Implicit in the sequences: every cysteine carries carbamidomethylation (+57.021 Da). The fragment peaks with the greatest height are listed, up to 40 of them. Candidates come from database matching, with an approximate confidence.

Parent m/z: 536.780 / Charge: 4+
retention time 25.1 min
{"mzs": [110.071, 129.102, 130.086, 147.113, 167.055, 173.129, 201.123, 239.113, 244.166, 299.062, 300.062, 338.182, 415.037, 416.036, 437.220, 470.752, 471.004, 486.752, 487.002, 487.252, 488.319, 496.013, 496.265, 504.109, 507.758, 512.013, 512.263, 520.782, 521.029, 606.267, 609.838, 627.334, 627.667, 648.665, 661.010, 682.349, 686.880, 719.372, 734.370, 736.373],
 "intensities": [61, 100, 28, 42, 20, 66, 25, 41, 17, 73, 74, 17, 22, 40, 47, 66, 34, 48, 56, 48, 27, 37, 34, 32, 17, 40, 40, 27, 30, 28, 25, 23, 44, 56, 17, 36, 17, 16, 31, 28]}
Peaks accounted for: 147.113 y1 +K, 606.267 y5, 734.370 y6 +K, 609.838 y10++, 648.665 y16+++, 486.752 y16++++, 682.349 y17+++ +T, 512.013 y17++++, 201.123 b2 +VT, 338.182 b3 +H, 129.102 y1-H2O, 130.086 y1-NH3, 173.129 a2, 520.782 precursor-CH4SO++++, 110.071 imm(H), 487.002 y16++++ isotope, 487.252 y16++++ 2nd isotope, 512.263 y17++++ isotope, 521.029 precursor-CH4SO++++ isotope
Leading candidate: VTHELQAM(+15.99)KDKIKENSEK (probable, 90%)
Modifications: oxidation on M8
Molecular formula: C90H154N26O32S
Calculated mass: 2143.0943 Da
Explained intensity: 52%
Bond coverage: 7 of 17
Protein: 26S proteasome regulatory subunit 6A (PSMC3, P17980)
Organism: Homo sapiens
Residues whose order the peaks leave open: E4-M8, K9-I12, E14-E17

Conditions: The sample was sourced from Homo sapiens. enzyme=trypsin. Peptide fragmentation: HCD.